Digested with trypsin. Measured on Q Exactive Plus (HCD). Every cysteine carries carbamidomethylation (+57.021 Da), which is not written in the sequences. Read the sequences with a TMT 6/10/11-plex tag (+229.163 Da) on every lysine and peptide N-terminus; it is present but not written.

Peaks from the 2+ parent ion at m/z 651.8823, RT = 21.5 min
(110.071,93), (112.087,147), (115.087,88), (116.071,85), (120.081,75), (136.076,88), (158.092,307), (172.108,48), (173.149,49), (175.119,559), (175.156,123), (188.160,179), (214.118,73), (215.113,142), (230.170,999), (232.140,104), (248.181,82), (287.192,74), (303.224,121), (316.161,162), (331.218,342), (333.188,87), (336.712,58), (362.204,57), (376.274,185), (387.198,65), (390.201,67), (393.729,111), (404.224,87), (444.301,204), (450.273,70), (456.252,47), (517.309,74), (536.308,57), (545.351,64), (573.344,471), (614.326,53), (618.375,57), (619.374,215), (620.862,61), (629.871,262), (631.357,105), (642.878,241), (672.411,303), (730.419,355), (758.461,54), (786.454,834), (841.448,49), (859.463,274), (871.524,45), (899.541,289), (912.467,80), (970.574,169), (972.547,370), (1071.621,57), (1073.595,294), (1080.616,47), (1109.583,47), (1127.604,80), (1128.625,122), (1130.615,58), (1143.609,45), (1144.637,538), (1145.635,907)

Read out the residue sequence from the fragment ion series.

In neutral form, the 2+ precursor at m/z 651.8823 has a mass of 1301.750 Da.

Stepping through the y ions from the C-terminus, beginning from water plus a proton (19.018):
y1 175.119: +156.101 = R
y2 232.140: +57.021 = G
y3 333.188: +101.048 = T
y4 404.224: +71.036 = A
y5 517.309: +113.085 = L/I
y6 631.357: +114.048 = N
y7 730.419: +99.062 = V
y8 859.463: +129.044 = E
y9 972.547: +113.084 = L/I
Last y ion to whole peptide (MH+): 330.21 = T with the terminal +229.16

Reading the b ions from the N-terminus, with a proton (1.007) as the start:
b1 331.218: +330.211 = T with the terminal +229.16
b2 444.301: +113.083 = L/I
b3 573.344: +129.043 = E
b4 672.411: +99.067 = V
b5 786.454: +114.043 = N
b6 899.541: +113.087 = L/I
b7 970.574: +71.033 = A
b8 1071.621: +101.047 = T
How far from the last b ion to MH+ minus water? 213.13 = maybe G + R, or N + V; order not shown

The sequence assigned to this spectrum is TLEVNLATGR, and its computed mass is 1301.751 Da. The masses do not tell L from I, so that choice is not read from the ladders.

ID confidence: secure
Marked peaks: tag ion (230.17); b5 (786.45); y1 (175.12); b3 (573.34); y9 (972.55); y7 (730.42); b1 (331.22); y1-NH3 (158.09); b4 (672.41); b6 (899.54); y8 (859.46); precursor-H2O^2 (642.88); b2 (444.30); b7 (970.57); y3-NH3 (316.16); immonium R-NH3 (112.09); y2-NH3 (215.11); a1 (303.22); y6 (631.36); y2 (232.14); y4 (404.22); y3 (333.19); y5 (517.31); int VN (214.12); y4-NH3 (387.20); a3 (545.35); b8 (1071.62); a5 (758.46); y6-NH3 (614.33); y8-H2O (841.45)